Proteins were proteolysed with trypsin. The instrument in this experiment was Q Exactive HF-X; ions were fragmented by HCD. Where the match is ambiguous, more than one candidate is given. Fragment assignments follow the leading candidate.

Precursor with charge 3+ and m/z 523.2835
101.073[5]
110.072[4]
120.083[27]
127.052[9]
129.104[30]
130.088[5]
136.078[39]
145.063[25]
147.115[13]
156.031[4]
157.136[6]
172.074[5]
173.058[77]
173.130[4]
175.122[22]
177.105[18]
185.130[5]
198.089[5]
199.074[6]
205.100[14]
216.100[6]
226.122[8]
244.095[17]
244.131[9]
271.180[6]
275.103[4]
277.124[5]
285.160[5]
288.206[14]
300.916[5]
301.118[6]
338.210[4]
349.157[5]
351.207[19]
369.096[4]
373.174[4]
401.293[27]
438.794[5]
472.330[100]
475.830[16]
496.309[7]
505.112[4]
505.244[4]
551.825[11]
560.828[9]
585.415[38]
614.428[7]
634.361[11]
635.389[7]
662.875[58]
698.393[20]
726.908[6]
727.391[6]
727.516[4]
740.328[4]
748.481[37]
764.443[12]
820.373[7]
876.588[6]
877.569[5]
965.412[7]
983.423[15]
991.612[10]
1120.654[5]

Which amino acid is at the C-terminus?
R, that is, arginine.

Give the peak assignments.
{"472.33": "y4", "173.06": "b2", "662.88": "y11++", "136.08": "immonium Y", "585.42": "y5", "748.48": "y6", "120.08": "immonium F", "401.29": "y3", "145.06": "a2", "175.12": "y1", "698.39": "y12++", "177.11": "internal-GF-CO", "244.10": "b3", "983.42": "b9", "205.10": "internal-GF", "288.21": "y2", "551.83": "y9-H2O++", "634.36": "y10++", "991.61": "y8", "560.83": "y9++", "244.13": "internal-DK", "965.41": "b9-H2O", "496.31": "y8++", "271.18": "y2-NH3", "216.10": "a3", "157.14": "internal-IA-CO", "726.91": "y13++", "301.12": "b4", "185.13": "internal-IA", "438.79": "y7++", "1120.65": "y9", "277.12": "internal-FE", "373.17": "internal-EDK"}

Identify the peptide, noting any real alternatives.
DGAGFEDKYIALLR
How sure: 99%

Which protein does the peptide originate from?
M3 family oligoendopeptidase (KII88_02230, A0AB35FXK4, Leuconostoc gelidum), residues 539 to 552 (not unique: other genes encoding it, 1).